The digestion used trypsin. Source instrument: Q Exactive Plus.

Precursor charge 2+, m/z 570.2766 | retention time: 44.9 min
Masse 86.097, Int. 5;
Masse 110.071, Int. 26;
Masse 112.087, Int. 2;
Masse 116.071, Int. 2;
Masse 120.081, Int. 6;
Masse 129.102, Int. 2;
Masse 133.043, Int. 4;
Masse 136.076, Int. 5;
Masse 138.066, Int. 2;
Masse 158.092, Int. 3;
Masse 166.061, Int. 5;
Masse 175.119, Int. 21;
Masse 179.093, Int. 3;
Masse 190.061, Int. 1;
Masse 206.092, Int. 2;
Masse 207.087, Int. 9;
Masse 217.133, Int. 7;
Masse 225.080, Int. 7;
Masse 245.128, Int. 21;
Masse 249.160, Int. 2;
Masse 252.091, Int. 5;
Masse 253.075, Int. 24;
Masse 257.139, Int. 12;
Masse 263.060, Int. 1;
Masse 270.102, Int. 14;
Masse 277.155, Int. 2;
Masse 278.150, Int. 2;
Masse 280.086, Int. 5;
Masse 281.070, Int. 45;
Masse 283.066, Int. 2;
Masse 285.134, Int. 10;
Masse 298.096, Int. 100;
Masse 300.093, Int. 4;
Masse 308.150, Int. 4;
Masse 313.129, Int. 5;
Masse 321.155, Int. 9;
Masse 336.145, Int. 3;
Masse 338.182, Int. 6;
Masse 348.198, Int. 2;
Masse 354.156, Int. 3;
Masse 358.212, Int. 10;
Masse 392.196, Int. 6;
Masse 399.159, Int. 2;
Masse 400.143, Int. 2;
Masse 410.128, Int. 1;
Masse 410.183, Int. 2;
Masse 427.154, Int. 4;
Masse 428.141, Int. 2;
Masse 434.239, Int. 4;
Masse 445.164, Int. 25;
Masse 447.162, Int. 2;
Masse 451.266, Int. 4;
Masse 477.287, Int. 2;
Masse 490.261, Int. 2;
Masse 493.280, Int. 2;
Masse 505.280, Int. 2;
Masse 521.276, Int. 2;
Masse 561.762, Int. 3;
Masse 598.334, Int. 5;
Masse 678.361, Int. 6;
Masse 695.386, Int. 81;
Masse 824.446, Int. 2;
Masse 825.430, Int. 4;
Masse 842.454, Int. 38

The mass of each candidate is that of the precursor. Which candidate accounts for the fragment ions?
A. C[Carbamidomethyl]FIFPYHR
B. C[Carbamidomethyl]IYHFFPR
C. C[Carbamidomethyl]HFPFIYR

(C)
Ion matches (b and y): 2 for A, 2 for B and 10 for C.

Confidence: 0.99
Peak identities: y1 = 175.12 | y2 = 338.18 | y3 = 451.27 | y4 = 598.33 | y5 = 695.39 | y5(2+) = 348.20 | y6 = 842.45 | y7(2+) = 490.26 | b2 = 298.10 | b3 = 445.16 | y1-NH3 = 158.09 | y2-NH3 = 321.16 | y3-NH3 = 434.24 | y5-NH3 = 678.36 | y6-NH3 = 825.43 | b2-H2O = 280.09 | b3-H2O = 427.15 | b5-H2O(2+) = 336.15 | a1 = 133.04 | a2 = 270.10 | precursor-NH3(2+) = 561.76 | int(FP-CO) = 217.13 | int(FP) = 245.13 | int(IY-CO) = 249.16 | int(HF-CO) = 257.14 | int(IY) = 277.16 | int(HF) = 285.13 | int(PFI) = 358.21 | int(FPF) = 392.20 | int(FPFI) = 505.28 | int(PFIY) = 521.28 | immonium L/I = 86.10 | immonium H = 110.07 | immonium R-NH3 = 112.09 | immonium F = 120.08 | immonium Y = 136.08